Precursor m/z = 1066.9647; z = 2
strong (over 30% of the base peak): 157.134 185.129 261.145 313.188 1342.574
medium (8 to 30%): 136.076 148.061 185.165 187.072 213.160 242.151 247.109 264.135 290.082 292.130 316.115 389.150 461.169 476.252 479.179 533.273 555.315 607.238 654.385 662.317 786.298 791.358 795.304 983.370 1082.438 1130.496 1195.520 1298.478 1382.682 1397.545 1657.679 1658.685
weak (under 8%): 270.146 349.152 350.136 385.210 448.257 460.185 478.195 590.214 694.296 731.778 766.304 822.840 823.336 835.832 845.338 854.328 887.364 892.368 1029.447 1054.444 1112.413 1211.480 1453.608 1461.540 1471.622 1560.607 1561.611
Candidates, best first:
1. AIQYGEEPDTHGWC[+57.0215]EVIE	almost certain
PTMs: carbamidomethylation on C14 | Calculated mass: 2131.9157 Da | Precursor mass error: -0.4 ppm | Neutral mass: 2131.915 Da | Order taken from the database: A1-I2, P8-D9, H11-C14
Labelled peaks: b3 = 313.19 | a2 = 157.13 | y2 = 261.15 | b2 = 185.13 | y11 = 1342.57 | int. QY = 292.13 | int. QY-CO = 264.14 | b4 = 476.25 | int. GE = 187.07 | int. IQ = 242.15 | int. C[+57.0215]EV = 389.15 | int. VI-CO = 185.17 | b7 = 791.36 | int. C[+57.0215]E = 290.08 | int. GEE = 316.12 | immonium Y = 136.08 | int. YGEE = 479.18 | b5 = 533.27 | y1 = 148.06 | y14 isotope = 1658.69 | b6 = 662.32 | y9 = 1130.50 | y14 = 1657.68 | int. VI = 213.16 | int. PDTHGW = 694.30 | y8 = 1029.45 | b14++ isotope = 823.34 | int. QYGE = 478.20 | int. YGE = 350.14 | int. QYG = 349.15 | y12 = 1471.62 | b15++ = 887.36 | a4 = 448.26 | b14++ = 822.84 | y12-H2O = 1453.61

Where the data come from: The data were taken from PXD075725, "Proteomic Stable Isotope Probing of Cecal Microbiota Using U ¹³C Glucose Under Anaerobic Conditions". Recorded for this sample: organism: mouse cecal microbiota; treatment: 100% U-13C glucose labelling; medium: deoxygenated M9 medium with 0.3 g/L sodium thioglycolate; setting: anaerobic incubation. The sample was digested using trypsin. Precursors were fragmented using HCD; instrument: Orbitrap Fusion Lumos.